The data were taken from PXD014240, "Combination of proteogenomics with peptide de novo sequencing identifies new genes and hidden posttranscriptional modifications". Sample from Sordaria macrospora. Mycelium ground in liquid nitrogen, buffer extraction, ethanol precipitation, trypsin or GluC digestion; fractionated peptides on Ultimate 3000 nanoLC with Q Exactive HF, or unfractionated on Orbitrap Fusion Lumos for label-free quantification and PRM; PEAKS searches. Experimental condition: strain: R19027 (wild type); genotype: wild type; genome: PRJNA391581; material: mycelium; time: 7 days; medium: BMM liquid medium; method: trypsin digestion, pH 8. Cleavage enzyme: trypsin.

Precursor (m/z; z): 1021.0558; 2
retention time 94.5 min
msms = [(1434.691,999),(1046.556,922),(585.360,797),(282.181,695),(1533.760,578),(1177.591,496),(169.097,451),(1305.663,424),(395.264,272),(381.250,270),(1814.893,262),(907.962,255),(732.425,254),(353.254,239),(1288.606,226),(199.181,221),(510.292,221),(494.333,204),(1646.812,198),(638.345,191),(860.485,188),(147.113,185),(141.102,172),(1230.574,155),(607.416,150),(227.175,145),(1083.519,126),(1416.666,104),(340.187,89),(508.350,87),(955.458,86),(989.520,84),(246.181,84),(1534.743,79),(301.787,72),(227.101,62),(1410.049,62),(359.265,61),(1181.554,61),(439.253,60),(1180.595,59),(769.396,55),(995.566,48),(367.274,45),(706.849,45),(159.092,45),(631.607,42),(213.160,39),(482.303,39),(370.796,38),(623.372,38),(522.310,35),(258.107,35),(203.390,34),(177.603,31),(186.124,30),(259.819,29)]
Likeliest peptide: ILPALVEQMGEQFPELVK - near certain
Modified residues: none
Theoretical neutral mass: 2040.0965 Da
Explained intensity: 77%
Backbone bonds with an ion: 14 of 17
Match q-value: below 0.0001
Source protein: Alanine--tRNA ligase (ALA1, A0A8S8ZG11)
Protein positions: 494-511
Stretches of unproven order: P3-A4, P14-E15
Annotated peaks: 141.102 (PA-CO internal) | 147.113 (y1) | 169.097 (PA internal) | 199.181 (a2) | 213.160 (LV internal) | 227.101 (PE internal) | 227.175 (b2) | 246.181 (y2) | 258.107 (EQ internal) | 282.181 (LPA internal) | 340.187 (PEL internal) | 359.265 (y3) | 381.250 (PALV internal) | 395.264 (b4) | 439.253 (PELV internal) | 508.350 (b5) | 510.292 (PALVE internal) | 585.360 (y5) | 607.416 (b6) | 732.425 (y6) | 860.485 (y7) | 907.962 (y16^2) | 989.520 (y8) | 995.566 (b9) | 1046.556 (y9) | 1177.591 (y10) | 1305.663 (y11) | 1416.666 (y12-H2O) | 1434.691 (y12) | 1533.760 (y13)